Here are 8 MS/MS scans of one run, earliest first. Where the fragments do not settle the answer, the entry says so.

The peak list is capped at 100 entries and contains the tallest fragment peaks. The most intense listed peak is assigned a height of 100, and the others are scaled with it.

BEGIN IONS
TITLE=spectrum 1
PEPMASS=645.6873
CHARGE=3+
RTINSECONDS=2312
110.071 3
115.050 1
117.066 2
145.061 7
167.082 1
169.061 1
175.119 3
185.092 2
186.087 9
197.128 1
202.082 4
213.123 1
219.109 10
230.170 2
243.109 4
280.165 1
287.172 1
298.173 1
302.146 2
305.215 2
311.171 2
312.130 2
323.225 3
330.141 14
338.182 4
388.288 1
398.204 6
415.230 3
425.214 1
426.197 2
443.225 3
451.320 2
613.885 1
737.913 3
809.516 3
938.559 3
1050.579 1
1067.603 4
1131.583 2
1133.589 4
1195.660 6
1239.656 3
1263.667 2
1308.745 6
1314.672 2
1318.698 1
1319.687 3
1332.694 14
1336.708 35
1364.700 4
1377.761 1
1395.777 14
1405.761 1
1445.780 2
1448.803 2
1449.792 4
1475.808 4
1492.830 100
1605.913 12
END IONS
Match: SGGQLPSLQEETTK(tmtpro)R 0.99
Neutral mass: 1934.040 Da
Assigned peaks:
175.119	y1
809.516	y4
938.559	y5
1067.603	y6
1195.660	y7
1308.745	y8
1395.777	y9
1492.830	y10
1605.913	y11
145.061	b2
202.082	b3
330.141	b4
443.225	b5
1050.579	y6-NH3
1377.761	y9-H2O
1475.808	y10-NH3
737.913	y10-H2O++
312.130	b4-H2O
425.214	b5-H2O
426.197	b5-NH3
117.066	a2
302.146	a4
415.230	a5
115.050	internal-GG
167.082	internal-PS-H2O
185.092	internal-PS
186.087	internal-GQ
243.109	internal-GGQ
305.215	intact tag

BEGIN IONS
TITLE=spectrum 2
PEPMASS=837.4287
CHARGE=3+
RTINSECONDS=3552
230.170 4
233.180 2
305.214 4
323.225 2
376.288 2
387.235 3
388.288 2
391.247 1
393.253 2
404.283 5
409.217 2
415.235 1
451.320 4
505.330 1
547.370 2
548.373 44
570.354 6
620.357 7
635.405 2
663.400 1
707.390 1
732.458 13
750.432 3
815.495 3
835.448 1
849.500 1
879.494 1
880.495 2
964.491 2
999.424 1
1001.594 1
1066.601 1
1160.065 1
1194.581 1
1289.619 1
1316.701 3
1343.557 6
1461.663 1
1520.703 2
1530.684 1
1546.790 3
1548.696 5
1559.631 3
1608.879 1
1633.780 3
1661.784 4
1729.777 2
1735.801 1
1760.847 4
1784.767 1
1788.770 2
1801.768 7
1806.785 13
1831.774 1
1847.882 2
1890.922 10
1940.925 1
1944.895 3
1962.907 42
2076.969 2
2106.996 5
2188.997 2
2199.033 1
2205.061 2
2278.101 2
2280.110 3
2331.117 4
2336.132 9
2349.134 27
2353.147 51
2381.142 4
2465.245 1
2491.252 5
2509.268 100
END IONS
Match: no peptide assigned
Neutral mass: 2509.264 Da

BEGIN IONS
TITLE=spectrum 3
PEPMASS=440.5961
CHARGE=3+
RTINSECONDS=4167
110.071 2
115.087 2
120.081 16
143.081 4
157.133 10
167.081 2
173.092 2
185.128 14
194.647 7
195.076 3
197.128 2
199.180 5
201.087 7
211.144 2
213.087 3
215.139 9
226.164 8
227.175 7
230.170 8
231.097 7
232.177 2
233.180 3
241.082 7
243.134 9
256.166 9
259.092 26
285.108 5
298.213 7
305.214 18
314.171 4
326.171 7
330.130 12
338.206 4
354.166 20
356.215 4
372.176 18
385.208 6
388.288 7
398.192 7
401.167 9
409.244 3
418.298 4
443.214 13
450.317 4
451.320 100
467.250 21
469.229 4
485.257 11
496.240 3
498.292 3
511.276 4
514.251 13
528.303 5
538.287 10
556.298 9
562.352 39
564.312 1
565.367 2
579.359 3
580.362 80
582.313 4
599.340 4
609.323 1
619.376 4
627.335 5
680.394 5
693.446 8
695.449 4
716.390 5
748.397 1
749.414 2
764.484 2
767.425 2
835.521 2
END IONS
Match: EEILAALEK(tmtpro) 0.99
Protein: Prosaposin (Psap, P10960); Protein positions: 460-468; Taxon: Rattus norvegicus; Neutral mass: 1318.766 Da
Assigned peaks:
451.320	y1
226.164	y1++
580.362	y2
693.446	y3
764.484	y4
835.521	y5
259.092	b2
372.176	b3
485.257	b4
556.298	b5
627.335	b6
562.352	y2-H2O
241.082	b2-H2O
354.166	b3-H2O
467.250	b4-H2O
538.287	b5-H2O
609.323	b6-H2O
231.097	a2
528.303	a5
599.340	a6
115.087	internal-AA-CO
143.081	internal-AA
157.133	internal-LA-CO
185.128	internal-LA
199.180	internal-IL-CO
215.139	internal-EI-CO
227.175	internal-IL
243.134	internal-EI
256.166	internal-LAA
298.213	internal-ILA
314.171	internal-ALE
338.206	internal-EIL-H2O
356.215	internal-EIL
385.208	internal-AALE
305.214	intact tag

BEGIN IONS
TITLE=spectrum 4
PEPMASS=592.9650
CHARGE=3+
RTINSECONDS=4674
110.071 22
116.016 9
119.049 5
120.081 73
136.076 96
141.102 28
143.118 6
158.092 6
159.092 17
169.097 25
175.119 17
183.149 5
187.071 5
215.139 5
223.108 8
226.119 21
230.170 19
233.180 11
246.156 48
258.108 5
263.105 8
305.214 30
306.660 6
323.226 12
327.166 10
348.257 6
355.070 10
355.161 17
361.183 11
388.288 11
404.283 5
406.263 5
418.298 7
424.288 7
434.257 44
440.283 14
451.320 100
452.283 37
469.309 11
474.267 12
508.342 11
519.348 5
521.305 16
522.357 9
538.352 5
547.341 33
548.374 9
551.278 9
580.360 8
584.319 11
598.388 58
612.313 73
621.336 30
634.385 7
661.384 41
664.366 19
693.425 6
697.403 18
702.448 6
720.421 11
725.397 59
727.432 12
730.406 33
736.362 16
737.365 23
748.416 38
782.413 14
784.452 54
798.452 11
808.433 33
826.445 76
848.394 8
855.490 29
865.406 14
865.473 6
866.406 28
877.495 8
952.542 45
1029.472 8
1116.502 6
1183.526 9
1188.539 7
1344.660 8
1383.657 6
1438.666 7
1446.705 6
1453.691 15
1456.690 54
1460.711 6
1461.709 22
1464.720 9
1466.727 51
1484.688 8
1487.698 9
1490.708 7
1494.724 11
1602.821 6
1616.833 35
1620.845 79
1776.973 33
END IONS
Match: (tmtpro)-ELNSYEDFLDAR via the M+1 peak 0.99
Protein: Leucyl-cystinyl aminopeptidase (Lnpep, P97629); Protein positions: 504-515; Taxon: Rattus norvegicus; Neutral mass: 1775.873 Da (M+1 peak)
Assigned peaks:
175.119	y1
246.156	y2
361.183	y3
474.267	y4
621.336	y5
736.362	y6
865.406	y7
434.257	b1
547.341	b2
661.384	b3
748.416	b4
158.092	y1-NH3
730.406	b4-H2O
406.263	a1
519.348	a2
720.421	a4
120.081	immonium F
136.076	immonium Y
305.214	intact tag
737.365	y6 isotope
866.406	y7 isotope

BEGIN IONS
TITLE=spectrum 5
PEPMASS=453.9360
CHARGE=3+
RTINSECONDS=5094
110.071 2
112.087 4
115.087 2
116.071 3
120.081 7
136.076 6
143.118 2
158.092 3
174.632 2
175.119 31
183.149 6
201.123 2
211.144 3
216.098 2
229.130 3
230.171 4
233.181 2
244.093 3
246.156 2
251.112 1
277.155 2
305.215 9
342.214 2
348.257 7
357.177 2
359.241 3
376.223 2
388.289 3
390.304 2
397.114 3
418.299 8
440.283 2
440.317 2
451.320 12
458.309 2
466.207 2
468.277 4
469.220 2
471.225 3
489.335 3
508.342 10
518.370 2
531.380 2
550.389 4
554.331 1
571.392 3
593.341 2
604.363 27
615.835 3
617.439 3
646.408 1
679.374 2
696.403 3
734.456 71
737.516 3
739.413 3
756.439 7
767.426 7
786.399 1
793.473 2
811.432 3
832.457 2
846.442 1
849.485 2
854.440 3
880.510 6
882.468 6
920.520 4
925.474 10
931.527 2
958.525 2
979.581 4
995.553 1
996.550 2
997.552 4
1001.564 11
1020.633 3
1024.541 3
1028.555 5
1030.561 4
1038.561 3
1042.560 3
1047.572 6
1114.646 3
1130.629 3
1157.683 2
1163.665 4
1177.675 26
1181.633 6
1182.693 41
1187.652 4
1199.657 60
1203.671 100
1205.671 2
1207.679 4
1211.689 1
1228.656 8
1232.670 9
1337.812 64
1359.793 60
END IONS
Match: (tmtpro)-LADYLVLAR and a sodium ion in place of a proton (+21.982 Da), position not fixed by the fragments 0.90
Protein: Long-chain-fatty-acid--CoA ligase ACSBG1 (Acsbg1, Q924N5); Protein positions: 424-432; Taxon: Rattus norvegicus; Neutral mass: 1358.786 Da
Assigned peaks:
175.119	y1
246.156	y2
359.241	y3
458.309	y4
571.392	y5
734.456	y6
418.299	b1
489.335	b2
1001.564	b6
1114.646	b7
158.092	y1-NH3
229.130	y2-NH3
342.214	y3-NH3
854.440	y7-NH3
925.474	y8-NH3
390.304	a1
1359.793	p
376.223	internal-YLV
112.087	immonium R-NH3
136.076	immonium Y
305.215	intact tag

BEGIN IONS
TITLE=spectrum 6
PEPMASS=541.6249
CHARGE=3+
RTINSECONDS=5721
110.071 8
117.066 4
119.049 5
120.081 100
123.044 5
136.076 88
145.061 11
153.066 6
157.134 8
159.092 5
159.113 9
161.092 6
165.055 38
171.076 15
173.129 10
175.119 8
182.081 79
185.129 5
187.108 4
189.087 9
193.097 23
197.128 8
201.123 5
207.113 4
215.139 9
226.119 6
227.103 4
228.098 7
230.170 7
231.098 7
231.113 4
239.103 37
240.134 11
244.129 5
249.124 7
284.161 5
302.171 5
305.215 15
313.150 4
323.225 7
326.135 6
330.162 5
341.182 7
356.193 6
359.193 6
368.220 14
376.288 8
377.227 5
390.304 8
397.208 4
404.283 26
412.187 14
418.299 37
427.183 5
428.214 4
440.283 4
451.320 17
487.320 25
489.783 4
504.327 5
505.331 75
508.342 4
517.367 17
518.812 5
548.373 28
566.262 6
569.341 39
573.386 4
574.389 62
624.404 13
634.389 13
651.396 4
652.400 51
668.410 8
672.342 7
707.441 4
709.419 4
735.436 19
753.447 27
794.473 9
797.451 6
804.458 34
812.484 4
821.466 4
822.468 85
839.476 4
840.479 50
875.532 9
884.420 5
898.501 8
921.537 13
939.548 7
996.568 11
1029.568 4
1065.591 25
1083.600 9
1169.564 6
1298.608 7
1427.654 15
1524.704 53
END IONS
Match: (tmtpro)-LSFTSVGSITSGY 0.99
Protein: Neurofilament light polypeptide (Nefl, P19527); Protein positions: 401-413; Taxon: Rattus norvegicus; Neutral mass: 1621.853 Da
Assigned peaks:
182.081	y1
239.103	y2
326.135	y3
427.183	y4
418.299	b1
505.331	b2
652.400	b3
753.447	b4
840.479	b5
939.548	b6
996.568	b7
1083.600	b8
487.320	b2-H2O
634.389	b3-H2O
735.436	b4-H2O
822.468	b5-H2O
921.537	b6-H2O
1065.591	b8-H2O
390.304	a1
624.404	a3
812.484	a5
117.066	internal-GS-CO
145.061	internal-GS
159.113	internal-SV-CO
161.092	internal-TS-CO
171.076	internal-TS-H2O
173.129	internal-SI-CO
187.108	internal-SV
189.087	internal-TS
197.128	internal-IT-H2O
201.123	internal-SI
215.139	internal-IT
226.119	internal-SVG-H2O
231.113	internal-FT-H2O
244.129	internal-SVG
249.124	internal-FT
284.161	internal-SIT-H2O
302.171	internal-SIT
359.193	internal-GSIT
120.081	immonium F
136.076	immonium Y
305.215	intact tag

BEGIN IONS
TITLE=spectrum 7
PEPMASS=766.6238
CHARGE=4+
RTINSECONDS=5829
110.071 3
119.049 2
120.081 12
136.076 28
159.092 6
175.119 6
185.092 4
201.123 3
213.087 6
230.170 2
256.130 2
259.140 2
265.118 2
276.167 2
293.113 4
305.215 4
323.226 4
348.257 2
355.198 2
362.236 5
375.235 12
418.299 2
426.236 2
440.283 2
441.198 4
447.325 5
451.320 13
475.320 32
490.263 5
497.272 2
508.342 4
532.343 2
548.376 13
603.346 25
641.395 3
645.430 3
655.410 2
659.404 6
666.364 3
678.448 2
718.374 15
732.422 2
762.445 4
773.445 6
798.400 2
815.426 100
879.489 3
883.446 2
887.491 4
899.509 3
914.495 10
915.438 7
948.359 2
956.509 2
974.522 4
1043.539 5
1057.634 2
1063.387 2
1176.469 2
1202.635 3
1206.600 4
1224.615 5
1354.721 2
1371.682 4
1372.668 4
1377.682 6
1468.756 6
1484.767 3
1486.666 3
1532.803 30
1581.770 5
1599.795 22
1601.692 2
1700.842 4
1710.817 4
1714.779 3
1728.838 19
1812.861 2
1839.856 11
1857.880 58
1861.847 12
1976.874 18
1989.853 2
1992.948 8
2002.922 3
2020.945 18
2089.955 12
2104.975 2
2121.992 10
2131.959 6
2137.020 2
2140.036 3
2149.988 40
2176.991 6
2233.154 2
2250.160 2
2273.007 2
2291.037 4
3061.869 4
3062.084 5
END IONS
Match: (tmtpro)-GLPSNNSLDFLDEEYEVPDLDVTR + a sodium ion in place of a proton (+21.982 Da) (site open) 0.90
Protein: cGMP-dependent 3',5'-cyclic phosphodiesterase (Pde2a, Q01062); Protein positions: 894-917; Taxon: Rattus norvegicus; Neutral mass: 3062.466 Da
Assigned peaks:
175.119	y1
276.167	y2
375.235	y3
490.263	y4
603.346	y5
718.374	y6
815.426	y7
914.495	y8
1043.539	y9
1206.600	y10
1601.692	y13
1714.779	y14
1861.847	y15
1976.874	y16
2089.955	y17
2176.991	y18
2291.037	y19
362.236	b1
475.320	b2
659.404	b4
773.445	b5
887.491	b6
974.522	b7
1202.635	b9
1599.795	b12
1728.838	b13
1857.880	b14
2020.945	b15
2149.988	b16
259.140	y2-NH3
798.400	y7-NH3
2273.007	y19-H2O
641.395	b4-H2O
956.509	b7-H2O
1710.817	b13-H2O
1839.856	b14-H2O
2002.922	b15-H2O
2131.959	b16-H2O
447.325	a2
1700.842	a13
1992.948	a15
2121.992	a16
185.092	internal-PS
201.123	internal-SL
213.087	internal-PD
265.118	internal-EY-CO
293.113	internal-EY
441.198	internal-EVPD
120.081	immonium F
136.076	immonium Y
305.215	intact tag

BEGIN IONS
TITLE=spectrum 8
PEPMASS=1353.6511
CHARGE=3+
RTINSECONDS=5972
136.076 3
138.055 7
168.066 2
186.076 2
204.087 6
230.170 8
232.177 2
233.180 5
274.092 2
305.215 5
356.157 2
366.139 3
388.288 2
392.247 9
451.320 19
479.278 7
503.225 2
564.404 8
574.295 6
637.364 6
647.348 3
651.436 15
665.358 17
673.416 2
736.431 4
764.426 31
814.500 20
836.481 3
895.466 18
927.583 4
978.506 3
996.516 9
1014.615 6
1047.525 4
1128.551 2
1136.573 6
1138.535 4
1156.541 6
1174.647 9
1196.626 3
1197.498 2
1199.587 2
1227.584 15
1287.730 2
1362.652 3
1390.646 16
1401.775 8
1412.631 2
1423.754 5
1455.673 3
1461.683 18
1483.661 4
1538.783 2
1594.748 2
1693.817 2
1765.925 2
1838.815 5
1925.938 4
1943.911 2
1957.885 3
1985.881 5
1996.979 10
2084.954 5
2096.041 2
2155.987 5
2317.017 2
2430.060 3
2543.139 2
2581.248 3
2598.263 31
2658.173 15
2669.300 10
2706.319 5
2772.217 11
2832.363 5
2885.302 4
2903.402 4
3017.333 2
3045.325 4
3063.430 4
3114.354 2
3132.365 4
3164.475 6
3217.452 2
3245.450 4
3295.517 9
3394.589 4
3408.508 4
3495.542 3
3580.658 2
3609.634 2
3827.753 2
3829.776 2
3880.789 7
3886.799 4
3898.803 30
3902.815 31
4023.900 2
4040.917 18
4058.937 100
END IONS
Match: no reliable match
Neutral mass: 4057.931 Da

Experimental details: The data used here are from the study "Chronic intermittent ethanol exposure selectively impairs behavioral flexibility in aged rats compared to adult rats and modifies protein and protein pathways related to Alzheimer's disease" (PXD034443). The sample was taken from Rattus norvegicus. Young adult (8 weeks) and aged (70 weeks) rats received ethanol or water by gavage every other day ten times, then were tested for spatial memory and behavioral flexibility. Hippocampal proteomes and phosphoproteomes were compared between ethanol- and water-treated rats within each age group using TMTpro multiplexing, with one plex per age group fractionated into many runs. The sample: material: hippocampus; time: young adult (8 weeks old at start); tmt mix: ethanol gavage and water gavage rats; fraction: 14. The enzyme used for digestion was trypsin. Recorded on Q Exactive HF.